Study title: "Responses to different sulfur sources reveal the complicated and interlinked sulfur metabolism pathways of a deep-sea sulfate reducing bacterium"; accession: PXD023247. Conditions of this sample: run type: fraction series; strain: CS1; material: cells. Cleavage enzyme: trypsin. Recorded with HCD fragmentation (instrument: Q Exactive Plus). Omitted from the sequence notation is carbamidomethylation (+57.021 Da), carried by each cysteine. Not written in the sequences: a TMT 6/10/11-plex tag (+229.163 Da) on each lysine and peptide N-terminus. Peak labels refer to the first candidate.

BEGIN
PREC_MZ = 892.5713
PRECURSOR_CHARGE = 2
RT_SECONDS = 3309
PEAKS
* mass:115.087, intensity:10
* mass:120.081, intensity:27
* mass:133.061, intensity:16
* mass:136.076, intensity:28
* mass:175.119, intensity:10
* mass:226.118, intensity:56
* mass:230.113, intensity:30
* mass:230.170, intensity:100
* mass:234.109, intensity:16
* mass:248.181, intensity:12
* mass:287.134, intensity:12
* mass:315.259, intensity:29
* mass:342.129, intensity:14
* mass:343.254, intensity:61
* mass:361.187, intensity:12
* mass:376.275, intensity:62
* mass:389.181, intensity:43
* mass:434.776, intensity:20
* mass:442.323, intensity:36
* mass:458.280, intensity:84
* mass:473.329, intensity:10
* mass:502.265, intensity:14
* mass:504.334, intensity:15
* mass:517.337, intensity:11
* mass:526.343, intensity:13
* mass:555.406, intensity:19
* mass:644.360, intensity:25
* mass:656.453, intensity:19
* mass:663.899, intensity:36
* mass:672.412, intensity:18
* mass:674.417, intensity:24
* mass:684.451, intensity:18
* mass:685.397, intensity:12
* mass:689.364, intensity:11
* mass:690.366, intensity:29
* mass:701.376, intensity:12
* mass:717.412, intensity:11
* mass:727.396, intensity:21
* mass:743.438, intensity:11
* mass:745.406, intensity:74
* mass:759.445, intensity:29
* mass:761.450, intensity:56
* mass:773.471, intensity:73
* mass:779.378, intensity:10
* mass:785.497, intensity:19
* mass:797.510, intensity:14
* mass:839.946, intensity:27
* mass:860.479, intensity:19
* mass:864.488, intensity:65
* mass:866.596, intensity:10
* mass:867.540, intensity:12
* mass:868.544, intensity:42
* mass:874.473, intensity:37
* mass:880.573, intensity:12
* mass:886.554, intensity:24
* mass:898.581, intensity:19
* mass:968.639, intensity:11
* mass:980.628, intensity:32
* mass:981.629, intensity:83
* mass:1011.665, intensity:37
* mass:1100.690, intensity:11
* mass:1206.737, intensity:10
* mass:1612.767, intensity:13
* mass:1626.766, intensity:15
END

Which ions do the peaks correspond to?
m/z 376.275: y1 +K
m/z 504.334: y3 +GA
m/z 773.471: y6 +PAT
m/z 886.554: y7 +L
m/z 1100.690: y9 +TI
m/z 343.254: b1 +L
m/z 442.323: b2 +V
m/z 555.406: b3 +L
m/z 684.451: b4 +E
m/z 785.497: b5 +T
m/z 898.581: b6 +I
m/z 1011.665: b7 +L
m/z 868.544: y7-H2O
m/z 434.776: y7-H2O^2
m/z 981.629: y8-H2O
m/z 880.573: b6-H2O
m/z 315.259: a1
m/z 656.453: a4
m/z 230.113: internal ATG
m/z 230.170: tag ion

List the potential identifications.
{"LVLETILPATGAK": "very high, 99%"}

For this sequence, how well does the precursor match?
Against the calculated m/z of 892.5685, the error is +3.1 ppm.

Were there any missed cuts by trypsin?
No, none.